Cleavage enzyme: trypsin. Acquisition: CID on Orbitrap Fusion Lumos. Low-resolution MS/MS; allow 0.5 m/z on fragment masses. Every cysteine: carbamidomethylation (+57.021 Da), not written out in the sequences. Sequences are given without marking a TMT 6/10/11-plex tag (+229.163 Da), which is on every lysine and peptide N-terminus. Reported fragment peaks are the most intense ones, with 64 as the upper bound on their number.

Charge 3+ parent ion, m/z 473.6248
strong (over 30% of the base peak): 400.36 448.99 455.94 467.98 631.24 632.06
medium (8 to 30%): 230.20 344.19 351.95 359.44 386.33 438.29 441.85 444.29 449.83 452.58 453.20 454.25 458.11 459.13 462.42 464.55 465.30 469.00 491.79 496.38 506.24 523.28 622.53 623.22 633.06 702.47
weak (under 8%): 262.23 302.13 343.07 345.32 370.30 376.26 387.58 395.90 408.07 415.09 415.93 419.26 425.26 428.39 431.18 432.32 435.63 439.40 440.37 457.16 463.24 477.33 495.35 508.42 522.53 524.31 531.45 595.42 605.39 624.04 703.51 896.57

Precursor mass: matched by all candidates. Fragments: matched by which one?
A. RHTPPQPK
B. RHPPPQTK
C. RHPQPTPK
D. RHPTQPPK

B
The number of matched b and y ions is 8 for A, 14 for B, 8 for C and 9 for D.

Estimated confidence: 99%
Identified fragments:
m/z 448.99: y6^2+
m/z 467.98: precursor-H2O^3+
m/z 400.36: y5^2+
m/z 523.28: b2
m/z 506.24: b2-NH3
m/z 359.44: b4^2+
m/z 702.47: y4
m/z 386.33: b1
m/z 351.95: y4^2+
m/z 376.26: y1
m/z 524.31: b2 isotope
m/z 703.51: y4 isotope
m/z 522.53: b7^2+
m/z 605.39: y3
m/z 896.57: y6
m/z 495.35: a2
m/z 477.33: y2